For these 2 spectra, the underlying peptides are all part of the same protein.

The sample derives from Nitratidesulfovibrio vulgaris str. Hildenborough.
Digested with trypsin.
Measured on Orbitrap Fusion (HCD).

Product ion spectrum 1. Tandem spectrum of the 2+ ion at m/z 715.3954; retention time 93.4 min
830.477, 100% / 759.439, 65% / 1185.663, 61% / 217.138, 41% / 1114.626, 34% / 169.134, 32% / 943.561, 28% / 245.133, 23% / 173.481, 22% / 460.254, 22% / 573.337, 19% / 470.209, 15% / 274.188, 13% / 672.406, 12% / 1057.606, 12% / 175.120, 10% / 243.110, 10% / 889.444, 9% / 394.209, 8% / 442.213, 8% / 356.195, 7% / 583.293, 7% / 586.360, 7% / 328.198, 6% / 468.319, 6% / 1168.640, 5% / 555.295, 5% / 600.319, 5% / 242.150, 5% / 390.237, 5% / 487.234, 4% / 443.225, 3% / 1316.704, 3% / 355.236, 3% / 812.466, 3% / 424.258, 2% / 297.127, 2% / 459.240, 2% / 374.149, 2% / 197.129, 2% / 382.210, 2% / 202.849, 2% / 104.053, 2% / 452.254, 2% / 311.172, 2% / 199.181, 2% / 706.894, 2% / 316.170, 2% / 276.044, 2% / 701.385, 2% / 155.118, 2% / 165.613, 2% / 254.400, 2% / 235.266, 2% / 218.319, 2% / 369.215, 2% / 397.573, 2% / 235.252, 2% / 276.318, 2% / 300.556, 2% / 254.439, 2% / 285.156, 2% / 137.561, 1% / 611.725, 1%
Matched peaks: 175.120 is y1 | 274.188 is y2 | 460.254 is y4 | 573.337 is y5 | 672.406 is y6 | 759.439 is y7 | 830.477 is y8 | 943.561 is y9 | 1057.606 is y10 | 1114.626 is y11 | 1185.663 is y12 | 1316.704 is y13 | 245.133 is b2 | 316.170 is b3 | 487.234 is b5 | 600.319 is b6 | 443.225 is y4-17 | 812.466 is y8-18 | 1168.640 is y12-17 | 470.209 is b5-17 | 583.293 is b6-17 | 217.138 is a2 | 459.240 is a5 | 243.110 is int(AGN) | 285.156 is int(GNL) | 356.195 is int(AGNL) | 374.149 is int(MAGN) | 104.053 is imm M
First choice: LMAGNLASVIGEVR - 0.99

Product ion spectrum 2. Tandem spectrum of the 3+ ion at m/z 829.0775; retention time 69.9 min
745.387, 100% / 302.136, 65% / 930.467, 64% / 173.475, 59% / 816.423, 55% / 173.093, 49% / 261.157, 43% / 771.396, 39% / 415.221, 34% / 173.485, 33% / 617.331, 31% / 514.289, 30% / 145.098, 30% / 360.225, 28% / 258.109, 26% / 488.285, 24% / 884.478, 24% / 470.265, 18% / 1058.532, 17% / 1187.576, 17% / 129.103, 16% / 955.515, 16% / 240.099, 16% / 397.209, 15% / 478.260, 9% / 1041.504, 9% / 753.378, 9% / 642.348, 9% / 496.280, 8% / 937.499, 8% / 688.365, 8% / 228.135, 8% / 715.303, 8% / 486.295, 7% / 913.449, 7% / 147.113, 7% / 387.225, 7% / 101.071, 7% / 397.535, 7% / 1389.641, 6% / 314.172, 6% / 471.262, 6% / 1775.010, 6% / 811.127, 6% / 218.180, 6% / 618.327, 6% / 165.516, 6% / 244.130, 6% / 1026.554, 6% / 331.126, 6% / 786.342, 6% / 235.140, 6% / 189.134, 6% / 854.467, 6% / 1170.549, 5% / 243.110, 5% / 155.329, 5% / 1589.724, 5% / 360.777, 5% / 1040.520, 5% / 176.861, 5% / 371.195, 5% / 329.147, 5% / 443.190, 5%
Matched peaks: 147.113 is y1 | 261.157 is y2 | 360.225 is y3 | 488.285 is y4 | 617.331 is y5 | 688.365 is y6 | 745.387 is y7 | 816.423 is y8 | 930.467 is y9 | 1058.532 is y10 | 1187.576 is y11 | 173.093 is b2 | 302.136 is b3 | 415.221 is b4 | 514.289 is b5 | 642.348 is b6 | 771.396 is b7 | 884.478 is b8 | 955.515 is b9 | 1026.554 is b10 | 129.103 is y1-18 | 244.130 is y2-17 | 471.262 is y4-17 | 913.449 is y9-17 | 1040.520 is y10-18 | 1041.504 is y10-17 | 1170.549 is y11-17 | 397.209 is b4-18 | 496.280 is b5-18 | 753.378 is b7-18 | 937.499 is b9-18 | 145.098 is a2 | 387.225 is a4 | 486.295 is a5 | 228.135 is int(VQ) | 240.099 is int(QE-18) | 243.110 is int(QN) | 258.109 is int(QE) | 314.172 is int(AEL) | 329.147 is int(AEQ) | 331.126 is int(SNE) | 371.195 is int(QEI) | 443.190 is int(EQNA) | 470.265 is int(ELVQ) | 101.071 is imm Q
First choice: TAELVQEIAAASNEQNAGAEQVNK - 0.99

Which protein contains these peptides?
Methyl-accepting chemotaxis protein (DVU_0591, Q72EI7).

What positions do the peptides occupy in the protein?
LMAGNLASVIGEVR (356-369), TAELVQEIAAASNEQNAGAEQVNK (536-559).

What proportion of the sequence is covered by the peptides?
Coverage 6% (38/652 residues).